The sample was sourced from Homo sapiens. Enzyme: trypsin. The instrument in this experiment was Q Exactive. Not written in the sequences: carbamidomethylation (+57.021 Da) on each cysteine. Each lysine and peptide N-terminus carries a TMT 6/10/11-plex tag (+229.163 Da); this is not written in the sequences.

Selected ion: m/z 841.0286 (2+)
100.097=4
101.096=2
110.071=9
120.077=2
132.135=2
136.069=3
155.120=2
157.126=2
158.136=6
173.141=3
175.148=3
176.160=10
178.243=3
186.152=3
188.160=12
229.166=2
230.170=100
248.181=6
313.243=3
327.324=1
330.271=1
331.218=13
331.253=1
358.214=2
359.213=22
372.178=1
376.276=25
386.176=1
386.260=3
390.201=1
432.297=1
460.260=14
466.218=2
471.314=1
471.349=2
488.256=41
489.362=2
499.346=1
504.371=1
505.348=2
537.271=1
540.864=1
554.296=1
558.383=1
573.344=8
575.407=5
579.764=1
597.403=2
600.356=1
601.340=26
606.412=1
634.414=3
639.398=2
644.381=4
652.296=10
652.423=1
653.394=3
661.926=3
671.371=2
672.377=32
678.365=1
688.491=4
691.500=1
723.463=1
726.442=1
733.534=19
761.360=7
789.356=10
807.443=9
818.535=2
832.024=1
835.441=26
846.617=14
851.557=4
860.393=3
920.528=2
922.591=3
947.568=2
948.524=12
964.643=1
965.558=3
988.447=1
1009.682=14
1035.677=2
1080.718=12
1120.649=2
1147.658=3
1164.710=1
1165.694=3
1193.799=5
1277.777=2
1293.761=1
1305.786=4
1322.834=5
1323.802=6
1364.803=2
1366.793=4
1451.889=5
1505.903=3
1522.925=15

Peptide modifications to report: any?
The answer is no.

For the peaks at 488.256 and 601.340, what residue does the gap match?
Here the gap is 113.084, a match for leucine or isoleucine (L/I) with its residue mass of 113.084.

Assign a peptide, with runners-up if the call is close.
EELAYLKK (0.99)

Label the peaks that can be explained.
230.17 (cleaved tag), 488.26 (b2), 672.38 (b4), 601.34 (b3), 835.44 (b5), 376.28 (y1), 359.21 (b1), 733.53 (y2), 460.26 (a2), 1009.68 (y4), 846.62 (y3), 331.22 (a1), 1080.72 (y5), 948.52 (b6), 807.44 (a5), 573.34 (a3), 1193.80 (y6), 1322.83 (y7), 644.38 (a4), 1305.79 (b7), 653.39 (b7^2+), 661.93 (y7^2+), 634.41 (int. YLK), 597.40 (y6^2+), 471.35 (int. LK), 505.35 (y4^2+), 920.53 (a6), 540.86 (y5^2+), 832.02 (p-18^2+)

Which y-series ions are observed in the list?
y1, y2, y3, y4, y5, y6 and y7.